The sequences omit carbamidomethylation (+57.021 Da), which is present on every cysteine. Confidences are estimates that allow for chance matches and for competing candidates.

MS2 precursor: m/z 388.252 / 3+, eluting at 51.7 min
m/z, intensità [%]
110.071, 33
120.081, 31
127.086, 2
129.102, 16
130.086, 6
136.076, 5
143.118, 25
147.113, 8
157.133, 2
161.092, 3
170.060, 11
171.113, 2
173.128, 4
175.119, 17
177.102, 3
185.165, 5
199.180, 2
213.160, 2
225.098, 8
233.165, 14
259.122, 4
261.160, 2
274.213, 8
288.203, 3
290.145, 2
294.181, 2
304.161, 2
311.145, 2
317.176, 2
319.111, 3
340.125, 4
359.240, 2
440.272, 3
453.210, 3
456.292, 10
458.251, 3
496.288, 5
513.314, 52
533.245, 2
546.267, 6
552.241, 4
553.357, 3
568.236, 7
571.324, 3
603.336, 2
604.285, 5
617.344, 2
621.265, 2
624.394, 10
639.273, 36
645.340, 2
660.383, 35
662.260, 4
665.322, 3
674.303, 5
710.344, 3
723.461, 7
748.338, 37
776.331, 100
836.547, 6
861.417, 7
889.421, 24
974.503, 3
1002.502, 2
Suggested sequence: GLGVLVAIHKR
Confidence: 0.80
Fragment annotation: 175.12 y(1), 440.27 y(3), 553.36 y(4), 624.39 y(5), 723.46 y(6), 836.55 y(7), 171.11 b(2), 143.12 a(2), 110.07 imm(H)

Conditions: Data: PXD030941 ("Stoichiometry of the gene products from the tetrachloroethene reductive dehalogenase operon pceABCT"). The proteins had been digested by trypsin. Measurements were performed with Orbitrap Exploris 480 as the instrument.